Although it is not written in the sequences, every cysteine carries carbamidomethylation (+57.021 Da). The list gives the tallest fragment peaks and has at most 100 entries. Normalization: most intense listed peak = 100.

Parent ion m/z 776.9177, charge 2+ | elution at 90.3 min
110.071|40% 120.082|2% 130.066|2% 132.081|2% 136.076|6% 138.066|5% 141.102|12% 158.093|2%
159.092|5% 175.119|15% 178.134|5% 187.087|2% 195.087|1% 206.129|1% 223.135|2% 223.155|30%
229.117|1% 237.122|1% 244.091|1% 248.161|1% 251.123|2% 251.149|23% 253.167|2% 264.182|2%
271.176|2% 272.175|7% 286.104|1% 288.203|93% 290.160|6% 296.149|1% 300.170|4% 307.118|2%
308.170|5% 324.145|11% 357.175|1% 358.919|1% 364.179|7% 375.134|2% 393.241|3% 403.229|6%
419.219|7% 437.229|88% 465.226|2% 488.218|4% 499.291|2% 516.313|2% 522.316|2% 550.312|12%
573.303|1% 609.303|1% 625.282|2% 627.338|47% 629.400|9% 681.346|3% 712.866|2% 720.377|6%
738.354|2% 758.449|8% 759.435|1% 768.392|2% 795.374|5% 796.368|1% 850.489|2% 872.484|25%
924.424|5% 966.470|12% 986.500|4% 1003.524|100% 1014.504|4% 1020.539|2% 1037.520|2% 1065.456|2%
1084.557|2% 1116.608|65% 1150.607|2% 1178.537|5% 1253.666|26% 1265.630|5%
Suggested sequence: LWHIMNEILDLR - 0.99
Elemental formula: C71H113N19O18S
Calculated monoisotopic mass: 1551.8232 Da
Mass error: -1.5 ppm
Explained intensity: 84%
Protein match: Dedicator of cytokinesis protein 4 (DOCK4, Q8N1I0)
Location: 115-126
Observed mass: 1551.821 Da
Order taken from the database: none
Fragment assignments: y1 (175.119), y2 (288.203), y3 (403.229), y4 (516.313), y5 (629.400), y6 (758.449), y7 (872.484), y8 (1003.524), y9 (1116.608), y10 (1253.666), y10^2+ (627.338), y11^2+ (720.377), b2 (300.170), b3 (437.229), b4 (550.312), b5 (681.346), b8 (1037.520), b9 (1150.607), b10 (1265.630), y1-NH3 (158.093), y2-NH3 (271.176), y4-NH3 (499.291), y8-NH3 (986.500), b3-H2O (419.219), a2 (272.175), a4 (522.316), internal HI-CO (223.155), internal LD (229.117), internal NE (244.091), internal HI (251.149), internal WH-CO (296.149), internal WH (324.145), internal NEI (357.175), internal MNE (375.134), internal IMNE (488.218), imm. H (110.071), imm. W (159.092)

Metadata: Taxonomy: Homo sapiens. Recorded for this sample: material: cells; treatment: EGF; extract: EGFR immunoprecipitate; method: AP-MS, Q Exactive. Proteins were digested with trypsin. For these spectra the fragmentation method was HCD.